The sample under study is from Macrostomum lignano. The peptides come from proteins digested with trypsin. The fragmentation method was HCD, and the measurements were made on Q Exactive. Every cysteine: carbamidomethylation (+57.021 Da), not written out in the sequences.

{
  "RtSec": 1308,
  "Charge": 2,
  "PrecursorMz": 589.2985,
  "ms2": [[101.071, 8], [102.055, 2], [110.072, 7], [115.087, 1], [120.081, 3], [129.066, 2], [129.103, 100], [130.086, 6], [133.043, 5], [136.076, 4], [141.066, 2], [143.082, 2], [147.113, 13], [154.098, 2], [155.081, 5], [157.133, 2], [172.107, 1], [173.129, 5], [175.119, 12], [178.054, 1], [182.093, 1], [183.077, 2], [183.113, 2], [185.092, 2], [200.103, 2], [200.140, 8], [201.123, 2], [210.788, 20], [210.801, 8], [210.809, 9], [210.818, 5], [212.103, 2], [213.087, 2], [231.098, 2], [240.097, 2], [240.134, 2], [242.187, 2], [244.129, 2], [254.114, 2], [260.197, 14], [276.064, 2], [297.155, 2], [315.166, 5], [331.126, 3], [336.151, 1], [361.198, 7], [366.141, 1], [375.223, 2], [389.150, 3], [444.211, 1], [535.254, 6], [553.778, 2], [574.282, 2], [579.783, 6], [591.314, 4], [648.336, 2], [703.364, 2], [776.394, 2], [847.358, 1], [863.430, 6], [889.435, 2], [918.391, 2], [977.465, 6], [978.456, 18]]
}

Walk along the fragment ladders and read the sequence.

The precursor is at m/z 589.2985, its charge is 2+, and its neutral mass is 1176.582 Da.

y ladder as read from the C-terminus, with water plus a proton (19.018) as the base:
y1 147.113: +128.095 = K
y2 260.197: +113.084 = L/I
y3 375.223: +115.026 = D
y4 535.254: +160.031 = C(+57.02)
y5 648.336: +113.082 = L/I
y6 776.394: +128.058 = Q
y7 863.430: +87.036 = S
y8 978.456: +115.026 = D
End of the y ladder to MH+: 199.13 = possibly A + K

b series, reading in from the N-terminus, initial value a proton (1.007):
b2 200.140: +199.133 = possibly A + K
b3 315.166: +115.026 = D
b? 918.391: +603.225 = residues not identified by this step
Subtract the last b ion from the whole peptide (MH+, less water): 241.19 = possibly K + L/I

Reading, N- to C-terminus: [gap 199.133]DSQLCDLK (unresolved stretches are given as masses). Each L may be isoleucine.

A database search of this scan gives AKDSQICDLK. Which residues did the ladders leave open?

199.133 Da is AK, whose residues add up to 199.132.
Total: 1176.581 Da calculated, 1176.582 Da from the precursor.

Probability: 0.99
Fragment matches: 147.113 y1 +K; 260.197 y2 +L; 375.223 y3 +D; 535.254 y4 +C; 648.336 y5 +I; 776.394 y6 +Q; 863.430 y7 +S; 978.456 y8 +D; 553.778 y9++ +K; 200.140 b2 +AK; 315.166 b3 +D; 918.391 b8; 129.103 y1-H2O; 130.086 y1-NH3; 242.187 y2-H2O; 183.113 b2-NH3; 297.155 b3-H2O; 331.126 internal DSQ; 389.150 internal ICD; 444.211 internal DSQI; 101.071 immonium Q; 133.043 immonium C(cam)